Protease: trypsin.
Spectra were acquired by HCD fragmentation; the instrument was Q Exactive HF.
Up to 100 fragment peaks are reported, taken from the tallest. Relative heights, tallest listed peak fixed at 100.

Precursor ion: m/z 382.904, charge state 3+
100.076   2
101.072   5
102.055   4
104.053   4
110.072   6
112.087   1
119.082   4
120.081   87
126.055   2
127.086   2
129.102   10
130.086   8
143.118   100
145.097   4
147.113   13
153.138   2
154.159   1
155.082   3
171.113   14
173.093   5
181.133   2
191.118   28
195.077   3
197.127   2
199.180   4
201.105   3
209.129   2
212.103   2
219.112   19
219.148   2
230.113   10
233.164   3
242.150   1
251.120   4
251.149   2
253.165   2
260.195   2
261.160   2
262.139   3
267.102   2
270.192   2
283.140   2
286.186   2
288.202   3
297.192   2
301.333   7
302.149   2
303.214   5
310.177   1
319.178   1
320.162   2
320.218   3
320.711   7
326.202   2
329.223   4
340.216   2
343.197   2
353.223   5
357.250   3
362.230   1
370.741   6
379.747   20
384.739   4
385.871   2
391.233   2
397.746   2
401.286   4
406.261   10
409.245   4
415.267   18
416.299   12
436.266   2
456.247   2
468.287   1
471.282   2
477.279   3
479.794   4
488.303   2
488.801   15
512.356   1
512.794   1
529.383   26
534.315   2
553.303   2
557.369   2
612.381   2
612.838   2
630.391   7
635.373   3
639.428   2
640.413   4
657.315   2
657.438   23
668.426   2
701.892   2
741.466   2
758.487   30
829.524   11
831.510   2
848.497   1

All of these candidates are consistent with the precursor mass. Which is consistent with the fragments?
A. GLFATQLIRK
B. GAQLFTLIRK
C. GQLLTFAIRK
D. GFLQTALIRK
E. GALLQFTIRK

Option A. The matched b and y ions number 12 for A, 4 for B, 3 for C, 6 for D and 4 for E.

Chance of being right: 99%
Peak annotations: Imm-Q at 101.072, Imm-R-NH3 at 112.087, Imm-F at 120.081, y1-H2O at 129.102, y1-NH3 at 130.086, a2 at 143.118, internal AT-CO at 145.097, y1 at 147.113, internal AT-H2O at 155.082, b2 at 171.113, internal AT at 173.093, internal FA-CO at 191.118, internal TQ-H2O at 212.103, internal FA at 219.112, internal TQ at 230.113, internal LF-CO at 233.164, internal QL at 242.150, internal LF at 261.160, internal IR at 270.192, y2-NH3 at 286.186, internal FAT-H2O at 302.149, y2 at 303.214, internal FAT at 320.162, y5-NH3++ at 320.711, y8+++ at 326.202, y5++ at 329.223, internal TQL at 343.197, y6-H2O++ at 370.741, y6++ at 379.747, y7-H2O++ at 406.261, y7++ at 415.267, y3 at 416.299, y8-H2O++ at 479.794, y8++ at 488.801, y4-NH3 at 512.356, y4 at 529.383, y5-NH3 at 640.413, y5 at 657.438, y6-NH3 at 741.466, y6 at 758.487, y7 at 829.524